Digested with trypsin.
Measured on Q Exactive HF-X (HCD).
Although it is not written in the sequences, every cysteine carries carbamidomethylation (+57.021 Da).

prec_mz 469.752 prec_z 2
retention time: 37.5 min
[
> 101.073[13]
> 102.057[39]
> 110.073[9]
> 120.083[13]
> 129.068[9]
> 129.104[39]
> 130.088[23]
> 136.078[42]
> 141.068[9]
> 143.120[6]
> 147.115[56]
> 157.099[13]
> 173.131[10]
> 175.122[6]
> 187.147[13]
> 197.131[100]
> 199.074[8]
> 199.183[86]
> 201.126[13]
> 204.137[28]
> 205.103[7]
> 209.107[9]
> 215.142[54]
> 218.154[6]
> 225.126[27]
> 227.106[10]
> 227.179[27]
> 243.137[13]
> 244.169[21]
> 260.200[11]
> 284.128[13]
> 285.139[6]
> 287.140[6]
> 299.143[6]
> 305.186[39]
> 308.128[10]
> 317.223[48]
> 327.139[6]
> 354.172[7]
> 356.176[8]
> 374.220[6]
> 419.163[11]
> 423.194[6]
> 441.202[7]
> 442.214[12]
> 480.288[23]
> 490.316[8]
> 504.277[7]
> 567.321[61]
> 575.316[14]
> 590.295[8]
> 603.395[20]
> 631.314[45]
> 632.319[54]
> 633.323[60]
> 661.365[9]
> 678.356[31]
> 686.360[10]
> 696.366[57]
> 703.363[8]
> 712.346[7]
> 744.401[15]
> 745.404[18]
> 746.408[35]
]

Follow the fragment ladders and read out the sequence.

The uncharged mass of the precursor at m/z 469.752 (2+) is 937.489 Da.

y series (read from the C-terminus; start 19.018, water plus a proton):
y1 147.115: +128.097 = K
y2 260.200: +113.085 = L/I
y3 317.223: +57.023 = G
y4 480.288: +163.065 = Y
y5 567.321: +87.033 = S
y6 696.366: +129.045 = E
Between the last y ion and the whole peptide (MH+): 242.13 = tentatively E + L/I, or K + N, order unknown

What the steps support is <gap 242.13>ESYGLK; they leave the rest open. L is written for L/I.

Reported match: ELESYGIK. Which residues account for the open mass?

242.13 Da is EL, whose residues add up to 242.127.
Peptide mass: 937.476 Da (calculated).

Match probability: 99%
Interpreted peaks:
102.057	a1
129.104	y1-18
130.088	y1-17
136.078	imm Y
147.115	y1
215.142	a2
225.126	b2-18
243.137	b2
260.200	y2
308.128	internal SYG
317.223	y3
354.172	b3-18
441.202	b4-18
480.288	y4
567.321	y5
678.356	y6-18
696.366	y6